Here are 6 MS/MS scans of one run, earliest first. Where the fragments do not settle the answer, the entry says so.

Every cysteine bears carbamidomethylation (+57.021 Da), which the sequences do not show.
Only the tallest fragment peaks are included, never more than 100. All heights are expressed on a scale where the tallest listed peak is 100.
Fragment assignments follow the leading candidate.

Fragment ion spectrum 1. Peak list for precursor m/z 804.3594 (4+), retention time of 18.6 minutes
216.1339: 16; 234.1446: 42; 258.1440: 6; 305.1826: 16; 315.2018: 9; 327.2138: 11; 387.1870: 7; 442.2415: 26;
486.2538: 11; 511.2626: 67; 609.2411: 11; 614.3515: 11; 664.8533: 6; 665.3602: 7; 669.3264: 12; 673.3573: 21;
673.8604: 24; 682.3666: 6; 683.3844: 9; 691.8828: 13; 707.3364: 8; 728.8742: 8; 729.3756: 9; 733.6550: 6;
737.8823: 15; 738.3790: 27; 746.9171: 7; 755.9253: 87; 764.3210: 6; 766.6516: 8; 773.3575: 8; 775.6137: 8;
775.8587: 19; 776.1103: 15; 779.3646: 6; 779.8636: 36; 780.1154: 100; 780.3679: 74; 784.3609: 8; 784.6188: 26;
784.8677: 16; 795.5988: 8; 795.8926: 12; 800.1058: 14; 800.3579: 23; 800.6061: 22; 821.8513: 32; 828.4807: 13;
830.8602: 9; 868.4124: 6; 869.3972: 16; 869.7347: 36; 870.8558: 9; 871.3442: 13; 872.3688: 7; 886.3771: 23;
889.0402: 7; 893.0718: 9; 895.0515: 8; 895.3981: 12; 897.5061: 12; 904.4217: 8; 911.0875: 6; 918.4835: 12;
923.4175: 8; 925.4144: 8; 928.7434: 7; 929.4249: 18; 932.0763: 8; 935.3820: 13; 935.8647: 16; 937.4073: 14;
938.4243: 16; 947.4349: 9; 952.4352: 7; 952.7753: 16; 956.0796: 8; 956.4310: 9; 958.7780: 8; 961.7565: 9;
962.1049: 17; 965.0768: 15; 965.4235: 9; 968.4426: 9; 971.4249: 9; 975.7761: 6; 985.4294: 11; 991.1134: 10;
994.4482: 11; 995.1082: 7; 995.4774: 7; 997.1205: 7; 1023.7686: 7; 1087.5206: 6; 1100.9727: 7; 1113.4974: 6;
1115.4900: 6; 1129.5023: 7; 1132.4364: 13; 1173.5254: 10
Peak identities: 234.1446 y2+ +SK; 305.1826 y3+ +A; 918.4835 y9+; 673.3573 y13++; 737.8823 y14++ +E; 869.3972 y24+++; 327.2138 b3+ +GLR; 442.2415 b4+ +D; 609.2411 b5+ +S[+79.9663]; 216.1339 y2-H2O+; 664.8533 y13-NH3++; 728.8742 y14-H2O++; 729.3756 y14-NH3++; 511.2626 b5-H3PO4+; 1113.4974 b11-H3PO4+; 821.8513 b15-H3PO4++; 886.3771 b16-H3PO4++; 779.8636 p-H3PO4++++; 800.1058 p-NH3++++; 665.3602 y13-NH3++ isotope; 673.8604 y13++ isotope; 738.3790 y14++ isotope; 780.1154 p-H3PO4++++ isotope; 780.3679 p-H3PO4++++ 2nd isotope; 800.3579 p-NH3++++ isotope; 800.6061 p-NH3++++ 2nd isotope; 869.7347 y24+++ isotope
Hits:
1. GLRDS[+79.9663]PSSSEDREEDEPSSRPVTSQTASK, 90%
Elemental formula: C124H205N40O58P; Monoisotopic mass: 3213.4059 Da

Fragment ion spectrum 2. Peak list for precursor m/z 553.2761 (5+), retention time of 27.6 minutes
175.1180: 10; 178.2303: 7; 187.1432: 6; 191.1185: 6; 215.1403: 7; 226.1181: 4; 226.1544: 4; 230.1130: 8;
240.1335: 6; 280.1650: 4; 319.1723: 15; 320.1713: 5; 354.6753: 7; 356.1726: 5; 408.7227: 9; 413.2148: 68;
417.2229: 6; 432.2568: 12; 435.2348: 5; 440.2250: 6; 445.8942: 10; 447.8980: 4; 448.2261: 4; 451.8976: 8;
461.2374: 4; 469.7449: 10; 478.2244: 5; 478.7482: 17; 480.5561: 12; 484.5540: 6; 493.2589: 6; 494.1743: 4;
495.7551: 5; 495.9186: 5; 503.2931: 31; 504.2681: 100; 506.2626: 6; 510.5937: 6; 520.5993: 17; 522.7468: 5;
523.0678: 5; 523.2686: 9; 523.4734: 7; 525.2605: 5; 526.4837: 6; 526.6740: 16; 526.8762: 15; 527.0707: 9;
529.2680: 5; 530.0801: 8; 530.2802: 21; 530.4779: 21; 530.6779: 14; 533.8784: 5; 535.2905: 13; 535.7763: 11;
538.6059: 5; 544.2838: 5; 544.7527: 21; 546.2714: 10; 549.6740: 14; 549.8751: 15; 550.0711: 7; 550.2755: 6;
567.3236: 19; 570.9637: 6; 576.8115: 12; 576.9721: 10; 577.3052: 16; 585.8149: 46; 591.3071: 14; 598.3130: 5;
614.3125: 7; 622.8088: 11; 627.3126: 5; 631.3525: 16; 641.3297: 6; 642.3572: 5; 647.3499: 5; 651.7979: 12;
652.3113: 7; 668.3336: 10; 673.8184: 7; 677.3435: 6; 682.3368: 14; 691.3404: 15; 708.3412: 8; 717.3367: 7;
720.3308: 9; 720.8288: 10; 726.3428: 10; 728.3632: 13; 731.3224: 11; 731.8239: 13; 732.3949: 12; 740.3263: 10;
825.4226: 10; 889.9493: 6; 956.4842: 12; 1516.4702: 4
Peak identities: 175.1180 y1+ +R; 319.1723 y3+ +GS; 432.2568 y4+ +I; 503.2931 y5+ +A; 631.3525 y6+ +Q; 732.3949 y7+ +T; 435.2348 y8++ +H; 956.4842 y9+ +S; 478.7482 y9++; 535.2905 y10++ +I; 585.8149 y11++ +T; 642.3572 y12++ +I; 576.9721 y16+++; 529.2680 b4+; 740.3263 b12++; 469.7449 y9-H2O++; 576.8115 y11-H2O++; 577.3052 y11-NH3++; 240.1335 b2-H2O+; 622.8088 b11-H3PO4++; 691.3404 b12-H3PO4++; 731.3224 b12-H2O++; 549.6740 p-H2O^5; 549.8751 p-NH3^5; 550.0711 p-NH3^5 isotope; 550.2755 p-NH3^5 2nd isotope; 731.8239 b12-H2O++ isotope
Hits:
1. EKDRQS[+79.9663]PLHGNHITISHTQAIGSR, 99%
Elemental formula: C112H185N40O40P; Monoisotopic mass: 2761.3409 Da

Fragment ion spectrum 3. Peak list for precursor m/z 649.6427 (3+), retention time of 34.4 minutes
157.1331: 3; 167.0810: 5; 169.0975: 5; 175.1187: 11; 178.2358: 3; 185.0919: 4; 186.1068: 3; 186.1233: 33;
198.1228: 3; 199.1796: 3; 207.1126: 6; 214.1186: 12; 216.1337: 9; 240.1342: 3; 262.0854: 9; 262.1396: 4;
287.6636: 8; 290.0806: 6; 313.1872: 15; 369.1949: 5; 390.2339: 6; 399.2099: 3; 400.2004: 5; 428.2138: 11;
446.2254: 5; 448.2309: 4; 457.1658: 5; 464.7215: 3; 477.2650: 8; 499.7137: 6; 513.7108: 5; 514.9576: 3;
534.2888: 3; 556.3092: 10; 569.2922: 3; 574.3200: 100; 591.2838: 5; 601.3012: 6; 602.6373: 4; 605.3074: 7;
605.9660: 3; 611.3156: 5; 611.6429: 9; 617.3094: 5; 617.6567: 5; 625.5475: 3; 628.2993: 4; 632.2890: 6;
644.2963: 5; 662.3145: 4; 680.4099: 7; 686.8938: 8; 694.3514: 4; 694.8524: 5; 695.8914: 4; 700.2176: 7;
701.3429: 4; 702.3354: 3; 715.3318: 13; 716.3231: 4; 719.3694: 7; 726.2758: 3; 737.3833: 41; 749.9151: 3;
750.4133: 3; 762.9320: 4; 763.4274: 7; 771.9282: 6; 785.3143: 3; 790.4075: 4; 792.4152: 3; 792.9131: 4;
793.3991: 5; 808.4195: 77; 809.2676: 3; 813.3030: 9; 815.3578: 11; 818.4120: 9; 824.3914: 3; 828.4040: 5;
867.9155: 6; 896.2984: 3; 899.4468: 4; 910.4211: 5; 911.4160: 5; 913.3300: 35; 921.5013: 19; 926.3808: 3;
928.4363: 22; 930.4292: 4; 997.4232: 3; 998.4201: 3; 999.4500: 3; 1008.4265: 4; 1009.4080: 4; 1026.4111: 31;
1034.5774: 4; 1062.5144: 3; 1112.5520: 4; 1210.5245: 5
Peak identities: 262.1396 y2+ +DK; 390.2339 y3+ +K; 477.2650 y4+ +S; 574.3200 y5+ +P; 287.6636 y5++; 737.3833 y6+ +Y; 369.1949 y6++; 808.4195 y7+ +A; 921.5013 y8+ +I; 716.3231 y12++; 214.1186 b2+ +NV; 913.3300 b8+; 457.1658 b8++; 1026.4111 b9+ +L; 513.7108 b9++; 1210.5245 b11+ +IA; 556.3092 y5-H2O+; 719.3694 y6-H2O+; 790.4075 y7-H2O+; 818.4120 y15-H3PO4++; 815.3578 b8-H3PO4+; 896.2984 b8-NH3+; 928.4363 b9-H3PO4+; 464.7215 b9-H3PO4++; 1112.5520 b11-H3PO4+; 186.1233 a2+; 998.4201 a9+; 167.0810 PS-H2O internal; 185.0919 PS internal; 198.1228 SK-H2O internal; 216.1337 SK internal; 313.1872 PSK internal; 428.2138 PSKD internal
Hits:
1. NVSKSDS[+79.9663]DLIAYPSKDK, 55%
2. NVSKS[+79.9663]DSDLIAYPSKDK, 20%
3. NVS[+79.9663]KSDSDLIAYPSKDK, 20%
The fragments leave the site open.

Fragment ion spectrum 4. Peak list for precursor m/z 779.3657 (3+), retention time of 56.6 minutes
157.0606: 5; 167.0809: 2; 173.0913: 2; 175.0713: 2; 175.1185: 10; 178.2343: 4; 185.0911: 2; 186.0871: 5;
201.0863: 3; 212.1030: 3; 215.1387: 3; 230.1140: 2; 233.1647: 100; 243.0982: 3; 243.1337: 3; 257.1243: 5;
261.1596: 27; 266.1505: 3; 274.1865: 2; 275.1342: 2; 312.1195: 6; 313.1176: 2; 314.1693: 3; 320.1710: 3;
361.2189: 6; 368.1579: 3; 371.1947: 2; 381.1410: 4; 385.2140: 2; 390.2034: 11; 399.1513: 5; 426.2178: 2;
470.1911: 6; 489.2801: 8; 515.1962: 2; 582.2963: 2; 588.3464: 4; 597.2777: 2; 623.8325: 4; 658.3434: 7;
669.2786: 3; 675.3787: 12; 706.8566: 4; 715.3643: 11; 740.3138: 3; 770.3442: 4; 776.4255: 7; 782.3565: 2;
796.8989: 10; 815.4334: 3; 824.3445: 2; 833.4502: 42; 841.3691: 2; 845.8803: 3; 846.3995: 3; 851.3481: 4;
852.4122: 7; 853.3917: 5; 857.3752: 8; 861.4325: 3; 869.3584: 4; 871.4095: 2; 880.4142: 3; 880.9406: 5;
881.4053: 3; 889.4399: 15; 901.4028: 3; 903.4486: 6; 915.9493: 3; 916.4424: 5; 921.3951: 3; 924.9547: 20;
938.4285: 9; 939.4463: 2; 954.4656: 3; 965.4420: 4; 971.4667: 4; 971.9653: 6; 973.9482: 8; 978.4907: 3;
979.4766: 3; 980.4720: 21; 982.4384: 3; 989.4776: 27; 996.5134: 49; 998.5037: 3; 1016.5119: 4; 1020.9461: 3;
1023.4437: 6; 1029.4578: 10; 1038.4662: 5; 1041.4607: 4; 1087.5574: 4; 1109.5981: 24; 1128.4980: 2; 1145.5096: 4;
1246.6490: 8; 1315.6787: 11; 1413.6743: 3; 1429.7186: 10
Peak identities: 175.1185 y1+ +R; 274.1865 y2+ +V; 361.2189 y3+ +S; 489.2801 y4+ +Q; 588.3464 y5+ +V; 675.3787 y6+ +S; 776.4255 y7+ +T; 833.4502 y8+ +G; 996.5134 y9+ +Y; 1109.5981 y10+ +L; 1246.6490 y11+ +H; 623.8325 y11++; 1413.6743 y12+ +S[+79.9663]; 845.8803 y14++ +YN; 938.4285 y16++ +GQ; 973.9482 y17++ +A; 1038.4662 y18++ +E; 261.1596 b2+ +FI; 390.2034 b3+ +E; 658.3434 y6-NH3+; 815.4334 y8-H2O+; 978.4907 y9-H2O+; 979.4766 y9-NH3+; 1315.6787 y12-H3PO4+; 1429.7186 y13-H3PO4+; 715.3643 y13-H3PO4++; 796.8989 y14-H3PO4++; 901.4028 y15-NH3++; 889.4399 y16-H3PO4++; 924.9547 y17-H3PO4++; 965.4420 y17-NH3++; 989.4776 y18-H3PO4++; 1029.4578 y18-H2O++; 782.3565 b14-H3PO4++; 939.4463 b17-H3PO4++; 1023.4437 b18-NH3++; 233.1647 a2+; 173.0913 EA-CO internal; 186.0871 GQ internal; 201.0863 EA internal; 215.1387 IE-CO internal; 243.1337 IE internal; 257.1243 AGQ internal; 314.1693 IEA internal; 371.1947 IEAG internal
Hits:
1. FIEAGQYNS[+79.9663]HLYGTSVQSVR, 99%
Elemental formula: C100H151N28O35P; Monoisotopic mass: 2335.0634 Da

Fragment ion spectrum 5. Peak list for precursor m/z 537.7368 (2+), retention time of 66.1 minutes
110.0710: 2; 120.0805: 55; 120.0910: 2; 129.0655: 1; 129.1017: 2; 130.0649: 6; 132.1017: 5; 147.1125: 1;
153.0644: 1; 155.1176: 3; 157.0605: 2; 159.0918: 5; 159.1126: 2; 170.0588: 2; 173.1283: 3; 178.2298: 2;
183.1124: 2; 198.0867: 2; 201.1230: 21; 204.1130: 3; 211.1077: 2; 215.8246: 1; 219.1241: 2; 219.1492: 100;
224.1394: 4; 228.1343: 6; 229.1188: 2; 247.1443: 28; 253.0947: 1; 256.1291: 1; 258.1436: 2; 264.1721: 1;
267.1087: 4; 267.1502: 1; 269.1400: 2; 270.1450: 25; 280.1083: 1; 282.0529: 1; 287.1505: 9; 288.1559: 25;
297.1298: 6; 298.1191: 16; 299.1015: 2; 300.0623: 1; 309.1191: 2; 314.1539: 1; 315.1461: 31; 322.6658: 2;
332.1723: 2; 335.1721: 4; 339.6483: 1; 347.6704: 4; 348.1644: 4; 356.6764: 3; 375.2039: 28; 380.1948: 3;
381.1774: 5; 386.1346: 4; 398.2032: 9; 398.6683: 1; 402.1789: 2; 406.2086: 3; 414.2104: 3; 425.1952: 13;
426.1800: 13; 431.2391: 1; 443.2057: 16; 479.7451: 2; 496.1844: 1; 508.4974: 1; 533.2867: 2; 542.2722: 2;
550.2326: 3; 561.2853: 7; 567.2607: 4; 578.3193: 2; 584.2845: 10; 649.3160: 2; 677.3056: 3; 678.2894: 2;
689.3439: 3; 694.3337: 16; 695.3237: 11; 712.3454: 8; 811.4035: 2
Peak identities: 132.1017 y1+ +I; 299.1015 y2+ +S[+79.9663]; 386.1346 y3+ +S; 247.1443 b2+ +FV; 375.2039 b3+ +Q; 561.2853 b4+ +W; 689.3439 b5+ +Q; 201.1230 y2-H3PO4+; 288.1559 y3-H3PO4+; 496.1844 y4-H2O+; 219.1492 a2+; 533.2867 a4+; 228.1343 VQ internal; 287.1505 QW-CO internal; 315.1461 QW internal; 402.1789 WQS internal; 443.2057 QWQ internal; 542.2722 VQWQ internal; 120.0805 imm. F; 159.0918 imm. W
Hits:
1. FVQWQSS[+79.9663]I, 90%
2. FVQWQS[+79.9663]SI, 5%
The fragments leave the site open.
Elemental formula: C47H68N11O16P; Monoisotopic mass: 1073.4583 Da

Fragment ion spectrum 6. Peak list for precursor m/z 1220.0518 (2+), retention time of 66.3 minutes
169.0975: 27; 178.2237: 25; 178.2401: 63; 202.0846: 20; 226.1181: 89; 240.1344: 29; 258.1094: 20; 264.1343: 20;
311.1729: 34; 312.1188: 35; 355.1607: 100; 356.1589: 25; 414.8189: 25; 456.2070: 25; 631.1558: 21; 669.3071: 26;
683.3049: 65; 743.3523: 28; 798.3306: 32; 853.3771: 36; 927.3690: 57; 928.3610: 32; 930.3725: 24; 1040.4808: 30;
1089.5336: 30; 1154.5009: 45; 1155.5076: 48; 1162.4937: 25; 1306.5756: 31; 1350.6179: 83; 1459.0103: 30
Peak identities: 853.3771 y7+; 169.0975 b2+ +AP; 226.1181 b3+ +G; 355.1607 b4+ +E
Hits:
1. APGERPEMAGATRMMSSEEVM[+15.9949]R, 30%
2. APGERPEM[+15.9949]AGATRMMSSEEVMR, 10%
3. APGERPEMAGATRM[+15.9949]MSSEEVMR, 10%
4. APGERPEMAGATRMM[+15.9949]SSEEVMR, 10%
The fragments leave the site open.

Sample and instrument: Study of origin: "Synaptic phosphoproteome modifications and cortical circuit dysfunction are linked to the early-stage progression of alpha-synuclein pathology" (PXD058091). The sample under study is from Mus musculus. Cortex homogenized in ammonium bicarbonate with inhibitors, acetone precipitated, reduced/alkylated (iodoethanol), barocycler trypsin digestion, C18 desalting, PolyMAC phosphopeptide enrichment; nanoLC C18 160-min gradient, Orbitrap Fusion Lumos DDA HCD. Conditions of this sample: strain: C57; material: sensorimotor cortex homogenate; treatment: alpha-synuclein preformed fibrils; time: 3 months post-injection; extract: phosphopeptide enrichment (PolyMAC). Proteolysis: trypsin. The fragmentation method was HCD, and the measurements were made on Orbitrap Fusion Lumos.